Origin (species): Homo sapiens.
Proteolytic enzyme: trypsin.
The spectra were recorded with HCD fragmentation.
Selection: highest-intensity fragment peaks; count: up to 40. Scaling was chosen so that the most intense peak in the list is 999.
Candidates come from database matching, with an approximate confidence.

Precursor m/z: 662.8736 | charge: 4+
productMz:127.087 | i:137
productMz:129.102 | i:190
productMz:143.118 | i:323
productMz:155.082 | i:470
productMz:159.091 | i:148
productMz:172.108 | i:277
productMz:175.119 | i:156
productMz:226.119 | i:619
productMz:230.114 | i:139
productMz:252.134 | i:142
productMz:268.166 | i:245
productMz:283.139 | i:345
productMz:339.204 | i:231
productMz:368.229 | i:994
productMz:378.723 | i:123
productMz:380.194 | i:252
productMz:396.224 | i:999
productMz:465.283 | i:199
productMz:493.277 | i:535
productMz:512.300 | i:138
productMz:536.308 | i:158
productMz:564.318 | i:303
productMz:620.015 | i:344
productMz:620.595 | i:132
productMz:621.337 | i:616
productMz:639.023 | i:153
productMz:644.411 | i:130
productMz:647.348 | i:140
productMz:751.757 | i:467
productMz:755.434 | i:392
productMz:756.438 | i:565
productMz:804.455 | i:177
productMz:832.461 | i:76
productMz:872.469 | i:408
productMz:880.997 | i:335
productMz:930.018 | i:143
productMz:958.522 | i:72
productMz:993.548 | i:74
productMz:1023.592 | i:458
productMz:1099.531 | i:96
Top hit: GLPGAPGIAGPPGPPGFGKPGLPGLKGER - 90%
Mods: none
Chemical formula: C122H194N34O32
Monoisotopic mass: 2647.4598 Da
Share of listed intensity explained: 75%
Backbone bonds with an ion: 13 of 28
Source protein: Collagen alpha-1(X) chain (COL10A1, Q03692)
Observed mass: 2647.465 Da
Order not shown by the fragments: G1-P3, G4-A5, G7-I8, P15-K19, P20-L22, P23-E28
Ions assigned:
175.119: y1
756.438: y7
378.723: y7++
1023.592: y10
512.300: y10++
755.434: y15++
536.308: y16+++
832.461: y17++
880.997: y18++
620.015: y19+++
639.023: y20+++
993.548: y21++
751.757: y24+++
268.166: b3
396.224: b5
493.277: b6
143.118: a2
368.229: a5
465.283: a6
127.087: internal-PG-CO
155.082: internal-PG
226.119: internal-PGA
252.134: internal-GPP
283.139: internal-GAPG
339.204: internal-LPGA
380.194: internal-PGAPG